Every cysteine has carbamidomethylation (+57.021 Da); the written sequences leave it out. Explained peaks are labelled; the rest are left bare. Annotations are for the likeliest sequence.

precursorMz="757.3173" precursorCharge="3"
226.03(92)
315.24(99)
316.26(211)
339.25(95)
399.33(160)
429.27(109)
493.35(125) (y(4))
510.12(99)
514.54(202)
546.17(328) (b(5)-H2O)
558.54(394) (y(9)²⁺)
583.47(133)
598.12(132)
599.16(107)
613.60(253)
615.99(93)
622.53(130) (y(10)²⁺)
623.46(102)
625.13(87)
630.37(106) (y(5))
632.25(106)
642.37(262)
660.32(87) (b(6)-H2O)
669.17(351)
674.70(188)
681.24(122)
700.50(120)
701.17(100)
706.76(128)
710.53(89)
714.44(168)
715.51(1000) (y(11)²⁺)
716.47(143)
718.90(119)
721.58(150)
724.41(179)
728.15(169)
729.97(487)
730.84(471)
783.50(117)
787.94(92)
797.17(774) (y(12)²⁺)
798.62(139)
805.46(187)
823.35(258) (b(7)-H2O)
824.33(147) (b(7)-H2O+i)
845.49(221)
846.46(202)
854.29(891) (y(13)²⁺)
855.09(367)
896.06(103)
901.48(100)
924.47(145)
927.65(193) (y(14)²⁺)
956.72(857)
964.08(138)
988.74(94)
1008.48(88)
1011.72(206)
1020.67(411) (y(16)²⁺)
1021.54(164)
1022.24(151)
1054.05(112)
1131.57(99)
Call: ETEGM(ox)NYWQGWKNHCEGK, 0.99
Mods: oxidation on M5; Explained intensity: 35%; Cleavages seen: 9 of 17; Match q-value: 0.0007; Observed mass: 2268.930 Da; Residues whose order the peaks leave open: E1-T2, E3-G4, G10-N13, C15-K18

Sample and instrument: Sample species: Sus scrofa domesticus. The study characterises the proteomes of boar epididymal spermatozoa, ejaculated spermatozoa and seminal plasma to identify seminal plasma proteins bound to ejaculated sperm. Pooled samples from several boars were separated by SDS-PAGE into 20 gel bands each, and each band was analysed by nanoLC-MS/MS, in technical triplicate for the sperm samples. Sample conditions: strain: Pietrain; material: epididymal spermatozoa; health: mature fertile; fraction: gel band 16; extract: SDS extraction, SDS-PAGE in-gel tryptic digest. enzyme=trypsin. Instrument and fragmentation method: LTQ Orbitrap Velos, CID. Fragment tolerance: 0.5 m/z.